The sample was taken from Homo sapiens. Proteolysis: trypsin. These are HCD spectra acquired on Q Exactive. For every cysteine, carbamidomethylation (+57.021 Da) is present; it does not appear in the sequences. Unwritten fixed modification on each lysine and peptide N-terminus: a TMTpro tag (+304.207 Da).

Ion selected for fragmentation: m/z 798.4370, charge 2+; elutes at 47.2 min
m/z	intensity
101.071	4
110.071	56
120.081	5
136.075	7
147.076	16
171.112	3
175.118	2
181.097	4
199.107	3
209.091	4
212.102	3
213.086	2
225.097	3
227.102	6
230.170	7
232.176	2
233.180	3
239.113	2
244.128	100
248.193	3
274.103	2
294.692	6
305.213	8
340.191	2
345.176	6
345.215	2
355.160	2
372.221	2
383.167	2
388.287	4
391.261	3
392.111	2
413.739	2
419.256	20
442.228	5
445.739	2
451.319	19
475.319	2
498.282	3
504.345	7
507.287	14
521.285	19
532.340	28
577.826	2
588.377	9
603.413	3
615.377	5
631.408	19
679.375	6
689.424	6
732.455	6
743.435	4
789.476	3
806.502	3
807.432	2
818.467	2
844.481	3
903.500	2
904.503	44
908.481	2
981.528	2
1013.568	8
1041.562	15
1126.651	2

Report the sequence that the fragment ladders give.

The precursor, m/z 798.4370 with charge state 2+, has neutral mass 1594.859 Da.

y series, read from the C-terminus, beginning at water plus a proton (19.018):
y1 147.076: +128.058 = Q
y2 244.128: +97.052 = P
y3 345.176: +101.048 = T
y4 442.228: +97.052 = P
The whole peptide (MH+) lies 1153.64 above the last y ion, matching residues not identified by this step

The b ions, taken from the N-terminus, build up from a proton (1.007):
b1 419.256: +418.249 = N with the terminal +304.21
b2 532.340: +113.084 = L/I
b3 631.408: +99.068 = V
b4 732.455: +101.047 = T
b5 789.476: +57.021 = G
b6 904.503: +115.027 = D
b7 1041.562: +137.059 = H

Between the cleavages of b 1041.562 and y 442.228, by the precursor mass: 113.08 = L/I

The matching peptide is NLVTGDHIPTPQ; 1594.864 Da is its calculated mass. Note that the steps do not separate L from I.

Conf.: confident
Interpreted peaks:
244.128,y2
110.071,immonium H
904.503,b6
532.340,b2
419.256,b1
631.408,b3
521.285,b7 2+
147.076,y1
1041.562,b7
1013.568,a7
305.213,intact tag
504.345,a2
227.102,y2-NH3
732.455,b4
345.176,y3
442.228,y4
181.097,internal PT-H2O
101.071,immonium Q
199.107,internal PT
789.476,b5
391.261,a1
603.413,a3
171.112,internal PT-CO
274.103,internal TGD
577.826,b8 2+